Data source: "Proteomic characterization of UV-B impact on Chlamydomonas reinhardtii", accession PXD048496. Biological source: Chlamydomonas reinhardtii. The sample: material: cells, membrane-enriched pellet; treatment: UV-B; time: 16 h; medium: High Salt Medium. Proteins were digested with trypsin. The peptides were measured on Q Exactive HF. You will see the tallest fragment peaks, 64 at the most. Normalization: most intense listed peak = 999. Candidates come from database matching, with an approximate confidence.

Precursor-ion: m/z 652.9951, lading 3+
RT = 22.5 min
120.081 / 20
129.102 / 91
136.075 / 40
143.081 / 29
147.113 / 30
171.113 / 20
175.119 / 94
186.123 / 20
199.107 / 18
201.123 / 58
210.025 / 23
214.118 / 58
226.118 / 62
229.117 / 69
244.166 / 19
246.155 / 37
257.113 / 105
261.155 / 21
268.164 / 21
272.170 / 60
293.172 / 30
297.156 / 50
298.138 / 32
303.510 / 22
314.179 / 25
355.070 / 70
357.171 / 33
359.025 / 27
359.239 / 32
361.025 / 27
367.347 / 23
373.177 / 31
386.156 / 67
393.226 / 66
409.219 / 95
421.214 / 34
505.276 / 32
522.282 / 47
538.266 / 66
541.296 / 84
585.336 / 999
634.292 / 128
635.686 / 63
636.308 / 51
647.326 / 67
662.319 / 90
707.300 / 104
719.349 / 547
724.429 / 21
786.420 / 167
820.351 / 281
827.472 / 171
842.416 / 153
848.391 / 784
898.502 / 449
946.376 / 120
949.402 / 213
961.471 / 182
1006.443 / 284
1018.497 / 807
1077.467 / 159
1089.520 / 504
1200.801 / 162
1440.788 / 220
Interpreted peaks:
m/z 175.119: y1 +R
m/z 359.239: y3 +AI
m/z 585.336: y5 +PE
m/z 293.172: y5++
m/z 827.472: y7 +NK
m/z 898.502: y8 +A
m/z 1440.788: y13
m/z 786.420: y14++ +M
m/z 257.113: b2 +(+27.99)-EV
m/z 386.156: b3 +E
m/z 946.376: b8
m/z 842.416: y15-NH3++
m/z 229.117: a2
m/z 647.326: parent-NH3+++
m/z 298.138: int(PEA)
Putative IDs: {"(+27.99)-EVEMGKEDLANKPEAIR": "80%"}
Precursor neutral mass: 1955.963 Da